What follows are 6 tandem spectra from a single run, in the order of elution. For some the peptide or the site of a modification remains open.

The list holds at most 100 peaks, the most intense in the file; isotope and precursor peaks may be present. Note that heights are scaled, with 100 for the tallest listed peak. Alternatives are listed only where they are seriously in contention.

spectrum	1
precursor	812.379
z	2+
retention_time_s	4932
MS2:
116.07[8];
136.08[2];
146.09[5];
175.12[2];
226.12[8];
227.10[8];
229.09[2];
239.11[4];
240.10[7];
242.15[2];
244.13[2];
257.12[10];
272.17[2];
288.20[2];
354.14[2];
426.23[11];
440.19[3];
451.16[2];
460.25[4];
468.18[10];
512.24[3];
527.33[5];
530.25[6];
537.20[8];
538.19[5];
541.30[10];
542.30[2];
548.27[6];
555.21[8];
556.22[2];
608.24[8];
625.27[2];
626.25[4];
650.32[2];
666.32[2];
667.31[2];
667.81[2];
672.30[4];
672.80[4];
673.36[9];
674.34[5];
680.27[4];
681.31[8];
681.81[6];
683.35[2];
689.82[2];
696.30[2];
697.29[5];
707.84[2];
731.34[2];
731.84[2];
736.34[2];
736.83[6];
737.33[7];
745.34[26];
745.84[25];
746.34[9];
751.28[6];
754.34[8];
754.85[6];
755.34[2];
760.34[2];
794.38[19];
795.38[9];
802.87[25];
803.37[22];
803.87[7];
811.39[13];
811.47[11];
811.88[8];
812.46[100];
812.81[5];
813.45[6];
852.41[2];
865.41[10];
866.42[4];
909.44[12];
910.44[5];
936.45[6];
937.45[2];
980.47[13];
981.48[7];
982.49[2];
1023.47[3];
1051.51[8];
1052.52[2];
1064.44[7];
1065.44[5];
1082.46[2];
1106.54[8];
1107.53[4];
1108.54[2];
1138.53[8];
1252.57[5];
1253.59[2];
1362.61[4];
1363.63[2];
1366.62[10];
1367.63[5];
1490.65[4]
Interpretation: QQNNSAAGSSHPSLQP picked at isotope +1
Probability: 0.99
Not ruled out: none
Annotation: [(116.07, "y1"), (244.13, "y2"), (541.30, "y5"), (852.41, "y8"), (909.44, "y9"), (980.47, "y10"), (1051.51, "y11"), (1138.53, "y12"), (1252.57, "y13"), (1366.62, "y14"), (257.12, "b2"), (1082.46, "b11"), (754.34, "b15^2"), (226.12, "y2-H2O"), (227.10, "y2-NH3"), (426.23, "y4-H2O"), (239.11, "b2-H2O"), (240.10, "b2-NH3"), (354.14, "b3-NH3"), (468.18, "b4-NH3"), (555.21, "b5-NH3"), (625.27, "b6-H2O"), (626.25, "b6-NH3"), (696.30, "b7-H2O"), (697.29, "b7-NH3"), (1064.44, "b11-H2O"), (1362.61, "b14-NH3"), (681.31, "b14-H2O^2"), (1490.65, "b15-NH3"), (745.34, "b15-H2O^2"), (802.87, "parent-H2O^2"), (229.09, "NN internal"), (242.15, "LQ internal"), (542.30, "y5 iso1"), (556.22, "b5-NH3 iso1"), (681.81, "b14-H2O^2 iso1"), (745.84, "b15-H2O^2 iso1"), (746.34, "b15-H2O^2 iso2"), (754.85, "b15^2 iso1"), (803.37, "parent-H2O^2 iso1"), (803.87, "parent-H2O^2 iso2"), (910.44, "y9 iso1"), (981.48, "y10 iso1"), (982.49, "y10 iso2"), (1052.52, "y11 iso1"), (1065.44, "b11-H2O iso1"), (1363.63, "b14-NH3 iso1"), (1367.63, "y14 iso1")]

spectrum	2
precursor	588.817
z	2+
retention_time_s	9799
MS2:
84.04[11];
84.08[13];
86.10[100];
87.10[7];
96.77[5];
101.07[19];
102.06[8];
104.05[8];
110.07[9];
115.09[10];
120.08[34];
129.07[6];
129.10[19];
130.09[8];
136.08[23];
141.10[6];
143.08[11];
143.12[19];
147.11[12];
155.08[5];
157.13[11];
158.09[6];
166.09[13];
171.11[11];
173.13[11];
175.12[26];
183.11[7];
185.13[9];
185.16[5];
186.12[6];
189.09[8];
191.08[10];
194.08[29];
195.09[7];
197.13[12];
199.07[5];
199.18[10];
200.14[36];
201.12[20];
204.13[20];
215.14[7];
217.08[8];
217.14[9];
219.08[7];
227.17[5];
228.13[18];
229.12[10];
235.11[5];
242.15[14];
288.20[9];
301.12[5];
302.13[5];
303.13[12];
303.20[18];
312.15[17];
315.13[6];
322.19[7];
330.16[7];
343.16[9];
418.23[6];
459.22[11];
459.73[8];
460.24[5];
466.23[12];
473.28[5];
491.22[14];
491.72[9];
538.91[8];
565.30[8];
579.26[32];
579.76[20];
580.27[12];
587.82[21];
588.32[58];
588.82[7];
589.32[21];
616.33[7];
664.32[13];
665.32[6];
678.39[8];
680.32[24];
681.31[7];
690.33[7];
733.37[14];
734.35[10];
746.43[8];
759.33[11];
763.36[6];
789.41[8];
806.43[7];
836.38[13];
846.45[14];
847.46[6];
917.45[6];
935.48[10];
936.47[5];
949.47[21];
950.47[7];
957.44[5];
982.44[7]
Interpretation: AAVEQLFDVK[Carbamidomethyl]
Probability: 0.45
Not ruled out: AAVEQLFD[Carbamidomethyl]VK (0.10)
The site of the modification is ambiguous.
Annotation under the best match: [(204.13, "y1"), (303.20, "y2"), (418.23, "y3"), (565.30, "y4"), (678.39, "y5"), (806.43, "y6"), (935.48, "y7"), (143.08, "b2"), (242.15, "b3"), (186.12, "y1-H2O"), (789.41, "y6-NH3"), (115.09, "a2"), (588.82, "parent^2"), (84.04, "E-H2O immonium"), (86.10, "L/I immonium"), (101.07, "Q immonium"), (102.06, "E immonium"), (120.08, "F immonium"), (87.10, "L/I immonium iso1")]

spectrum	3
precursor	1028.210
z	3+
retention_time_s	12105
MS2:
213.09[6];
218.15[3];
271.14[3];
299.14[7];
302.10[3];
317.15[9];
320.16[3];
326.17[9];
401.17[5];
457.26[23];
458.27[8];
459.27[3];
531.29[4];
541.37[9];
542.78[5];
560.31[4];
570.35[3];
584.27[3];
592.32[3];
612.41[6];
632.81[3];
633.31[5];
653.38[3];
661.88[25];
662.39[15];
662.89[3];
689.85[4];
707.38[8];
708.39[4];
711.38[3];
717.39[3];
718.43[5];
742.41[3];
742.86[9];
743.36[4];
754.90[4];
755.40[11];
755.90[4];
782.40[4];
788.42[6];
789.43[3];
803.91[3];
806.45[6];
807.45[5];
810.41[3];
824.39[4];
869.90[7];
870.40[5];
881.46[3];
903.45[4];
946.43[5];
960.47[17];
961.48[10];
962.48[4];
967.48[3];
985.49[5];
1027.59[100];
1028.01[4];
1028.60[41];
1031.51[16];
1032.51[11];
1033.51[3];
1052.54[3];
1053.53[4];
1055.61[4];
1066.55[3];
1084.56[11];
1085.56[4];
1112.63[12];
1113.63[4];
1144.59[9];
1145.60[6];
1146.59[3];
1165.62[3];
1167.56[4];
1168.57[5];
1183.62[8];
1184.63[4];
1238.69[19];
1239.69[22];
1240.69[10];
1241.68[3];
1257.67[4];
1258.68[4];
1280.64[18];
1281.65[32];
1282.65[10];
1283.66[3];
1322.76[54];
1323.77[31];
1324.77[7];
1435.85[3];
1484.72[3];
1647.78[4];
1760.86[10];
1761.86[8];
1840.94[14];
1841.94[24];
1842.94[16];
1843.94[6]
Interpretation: EQVK[Carbamidomethyl]SLGGEVVGEDYLPLGNTEVAPIIAK
Probability: 0.50
Not ruled out: E[Carbamidomethyl]QVKSLGGEVVGEDYLPLGNTEVAPIIAK (0.15); EQVKSLGGE[Carbamidomethyl]VVGEDYLPLGNTEVAPIIAK (0.05)
The site of the modification is ambiguous.
Annotation under the best match: [(218.15, "y2"), (541.37, "y5"), (612.41, "y6"), (1055.61, "y10"), (1112.63, "y11"), (1322.76, "y13"), (661.88, "y13^2"), (1435.85, "y14"), (718.43, "y14^2"), (742.41, "b6"), (985.49, "b9"), (1084.56, "b10"), (542.78, "b10^2"), (1183.62, "b11"), (592.32, "b11^2"), (1484.72, "b14"), (742.86, "b14^2"), (1647.78, "b15"), (824.39, "b15^2"), (1760.86, "b16"), (653.38, "y13-NH3^2"), (782.40, "b7-NH3"), (967.48, "b9-H2O"), (1066.55, "b10-H2O"), (1165.62, "b11-H2O"), (302.10, "GED internal"), (401.17, "VGED internal"), (662.39, "y13^2 iso1"), (662.89, "y13^2 iso2"), (743.36, "b14^2 iso1"), (1085.56, "b10 iso1"), (1113.63, "y11 iso1"), (1184.63, "b11 iso1"), (1323.77, "y13 iso1"), (1324.77, "y13 iso2"), (1761.86, "b16 iso1")]

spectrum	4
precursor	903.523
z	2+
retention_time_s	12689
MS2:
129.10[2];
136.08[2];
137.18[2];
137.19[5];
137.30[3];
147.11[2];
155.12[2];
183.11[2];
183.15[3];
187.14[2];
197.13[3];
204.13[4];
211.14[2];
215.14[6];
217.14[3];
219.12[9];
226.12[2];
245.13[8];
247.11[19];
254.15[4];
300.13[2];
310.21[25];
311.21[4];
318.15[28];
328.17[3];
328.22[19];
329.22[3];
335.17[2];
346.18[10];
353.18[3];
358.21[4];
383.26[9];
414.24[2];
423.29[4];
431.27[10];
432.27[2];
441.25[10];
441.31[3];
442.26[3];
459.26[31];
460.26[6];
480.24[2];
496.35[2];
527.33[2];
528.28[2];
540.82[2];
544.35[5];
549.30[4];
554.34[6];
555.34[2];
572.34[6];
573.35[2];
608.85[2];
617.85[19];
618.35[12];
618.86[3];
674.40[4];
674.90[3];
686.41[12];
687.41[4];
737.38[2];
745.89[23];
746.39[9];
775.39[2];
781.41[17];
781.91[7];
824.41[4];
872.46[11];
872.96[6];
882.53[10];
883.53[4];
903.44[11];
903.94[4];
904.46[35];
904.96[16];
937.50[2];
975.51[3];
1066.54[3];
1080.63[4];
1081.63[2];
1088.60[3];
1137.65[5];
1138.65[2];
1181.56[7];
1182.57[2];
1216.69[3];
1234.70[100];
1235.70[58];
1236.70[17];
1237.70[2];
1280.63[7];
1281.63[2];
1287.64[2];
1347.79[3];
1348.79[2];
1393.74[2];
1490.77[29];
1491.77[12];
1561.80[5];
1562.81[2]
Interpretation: LTLMIPGPTPVPE[Methyl]SVLK
Probability: 0.85
Not ruled out: none
Annotation: [(147.11, "y1"), (686.41, "y6"), (882.53, "y8"), (1080.63, "y10"), (540.82, "y10^2"), (1137.65, "y11"), (1234.70, "y12"), (617.85, "y12^2"), (1347.79, "y13"), (674.40, "y13^2"), (215.14, "b2"), (328.22, "b3"), (459.26, "b4"), (572.34, "b5"), (129.10, "y1-H2O"), (1216.69, "y12-H2O"), (608.85, "y12-H2O^2"), (197.13, "b2-H2O"), (310.21, "b3-H2O"), (441.25, "b4-H2O"), (554.34, "b5-H2O"), (187.14, "a2"), (431.27, "a4"), (544.35, "a5"), (183.15, "IP-CO internal"), (211.14, "IP internal"), (217.14, "LM-CO internal"), (245.13, "LM internal"), (328.17, "TLM-H2O internal"), (346.18, "TLM internal"), (353.18, "PGPT internal"), (358.21, "LMI internal"), (549.30, "PGPTPV internal"), (311.21, "b3-H2O iso1"), (329.22, "b3 iso1"), (432.27, "a4 iso1"), (442.26, "b4-H2O iso1"), (460.26, "b4 iso1"), (555.34, "b5-H2O iso1"), (573.35, "b5 iso1"), (618.35, "y12^2 iso1"), (618.86, "y12^2 iso2"), (674.90, "y13^2 iso1"), (687.41, "y6 iso1"), (883.53, "y8 iso1"), (1081.63, "y10 iso1"), (1138.65, "y11 iso1"), (1235.70, "y12 iso1"), (1236.70, "y12 iso2"), (1237.70, "y12 iso3"), (1348.79, "y13 iso1")]

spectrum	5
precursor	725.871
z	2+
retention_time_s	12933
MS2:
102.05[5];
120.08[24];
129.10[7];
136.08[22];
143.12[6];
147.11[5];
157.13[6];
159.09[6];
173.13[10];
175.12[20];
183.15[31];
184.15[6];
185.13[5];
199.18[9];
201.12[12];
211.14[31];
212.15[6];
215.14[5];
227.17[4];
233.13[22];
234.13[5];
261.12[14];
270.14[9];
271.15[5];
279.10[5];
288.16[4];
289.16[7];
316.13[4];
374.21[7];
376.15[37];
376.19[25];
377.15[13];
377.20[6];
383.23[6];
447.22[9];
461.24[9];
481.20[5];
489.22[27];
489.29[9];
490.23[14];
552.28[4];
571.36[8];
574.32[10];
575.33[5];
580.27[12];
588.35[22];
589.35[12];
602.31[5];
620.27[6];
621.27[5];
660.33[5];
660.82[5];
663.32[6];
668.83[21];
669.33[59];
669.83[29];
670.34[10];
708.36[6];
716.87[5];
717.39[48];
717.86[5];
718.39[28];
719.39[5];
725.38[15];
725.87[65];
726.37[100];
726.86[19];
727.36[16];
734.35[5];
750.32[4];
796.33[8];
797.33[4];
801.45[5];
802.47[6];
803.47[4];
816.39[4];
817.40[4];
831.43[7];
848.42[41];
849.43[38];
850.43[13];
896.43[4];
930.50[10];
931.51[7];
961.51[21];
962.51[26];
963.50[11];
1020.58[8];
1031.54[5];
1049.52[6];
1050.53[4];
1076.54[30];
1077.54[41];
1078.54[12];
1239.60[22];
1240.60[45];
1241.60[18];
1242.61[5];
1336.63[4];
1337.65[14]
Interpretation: LPYDLMEVISNR picked at isotope +1
Probability: 0.99
Not ruled out: none
Annotation: [(175.12, "y1"), (289.16, "y2"), (376.19, "y3"), (588.35, "y5"), (717.39, "y6"), (848.42, "y7"), (961.51, "y8"), (1076.54, "y9"), (1239.60, "y10"), (1336.63, "y11"), (668.83, "y11^2"), (211.14, "b2"), (374.21, "b3"), (602.31, "b5"), (183.15, "a2"), (574.32, "a5"), (716.87, "parent-NH3^2"), (725.38, "parent^2"), (376.15, "PYD internal"), (620.27, "PYDLM internal"), (102.05, "E immonium"), (136.08, "Y immonium"), (184.15, "a2 iso1"), (212.15, "b2 iso1"), (377.15, "PYD internal iso1"), (377.20, "y3 iso1"), (575.33, "a5 iso1"), (589.35, "y5 iso1"), (621.27, "PYDLM internal iso1"), (669.33, "y11^2 iso1"), (669.83, "y11^2 iso2"), (670.34, "y11^2 iso3"), (718.39, "y6 iso1"), (719.39, "y6 iso2"), (725.87, "parent^2 iso1"), (726.37, "parent^2 iso2"), (849.43, "y7 iso1"), (850.43, "y7 iso2"), (962.51, "y8 iso1"), (963.50, "y8 iso2"), (1077.54, "y9 iso1"), (1078.54, "y9 iso2"), (1240.60, "y10 iso1"), (1241.60, "y10 iso2"), (1242.61, "y10 iso3"), (1337.65, "y11 iso1")]

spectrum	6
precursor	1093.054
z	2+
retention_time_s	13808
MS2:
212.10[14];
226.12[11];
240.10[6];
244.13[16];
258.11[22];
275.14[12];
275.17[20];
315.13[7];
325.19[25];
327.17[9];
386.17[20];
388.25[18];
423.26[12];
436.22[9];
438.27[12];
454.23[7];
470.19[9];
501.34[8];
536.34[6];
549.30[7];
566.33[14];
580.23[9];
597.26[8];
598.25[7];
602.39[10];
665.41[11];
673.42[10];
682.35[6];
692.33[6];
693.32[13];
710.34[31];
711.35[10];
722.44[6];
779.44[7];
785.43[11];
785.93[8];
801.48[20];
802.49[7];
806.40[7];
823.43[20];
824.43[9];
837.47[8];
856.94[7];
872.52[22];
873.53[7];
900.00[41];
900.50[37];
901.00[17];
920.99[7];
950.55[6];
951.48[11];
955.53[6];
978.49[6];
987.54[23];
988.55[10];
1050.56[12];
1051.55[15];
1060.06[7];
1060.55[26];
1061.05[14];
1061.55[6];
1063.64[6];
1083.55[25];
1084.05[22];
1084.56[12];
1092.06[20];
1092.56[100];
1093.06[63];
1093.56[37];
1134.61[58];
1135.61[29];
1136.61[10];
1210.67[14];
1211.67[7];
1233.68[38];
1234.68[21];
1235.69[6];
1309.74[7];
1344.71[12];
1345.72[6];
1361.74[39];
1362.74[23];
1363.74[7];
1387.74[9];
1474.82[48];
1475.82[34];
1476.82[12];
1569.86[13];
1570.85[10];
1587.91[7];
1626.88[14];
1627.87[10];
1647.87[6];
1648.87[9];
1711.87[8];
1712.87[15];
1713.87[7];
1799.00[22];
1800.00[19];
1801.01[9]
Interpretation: EVDKPFLM[Oxidation]AIEDVFSITGR picked at isotope +2
Probability: 0.50
Not ruled out: none
Annotation: [(779.44, "y7"), (1711.87, "y15"), (1647.87, "y15-CH4SO"), (454.23, "b4-H2O"), (1060.06, "parent-CH4SO^2"), (1083.55, "parent-NH3^2"), (1092.06, "parent^2"), (1060.55, "parent-CH4SO^2 iso1"), (1061.05, "parent-CH4SO^2 iso2"), (1061.55, "parent-CH4SO^2 iso3"), (1084.05, "parent-NH3^2 iso1"), (1084.56, "parent-NH3^2 iso2"), (1092.56, "parent^2 iso1"), (1093.06, "parent^2 iso2"), (1093.56, "parent^2 iso3"), (1648.87, "y15-CH4SO iso1"), (1712.87, "y15 iso1"), (1713.87, "y15 iso2")]

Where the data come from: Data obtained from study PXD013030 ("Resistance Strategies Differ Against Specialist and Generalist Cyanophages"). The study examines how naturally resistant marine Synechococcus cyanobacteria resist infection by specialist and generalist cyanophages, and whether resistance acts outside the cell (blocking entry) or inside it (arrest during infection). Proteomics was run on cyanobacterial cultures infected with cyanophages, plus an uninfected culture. Proteins were subjected to digestion with trypsin. For these measurements the instrument was Q Exactive and fragmentation was done by HCD.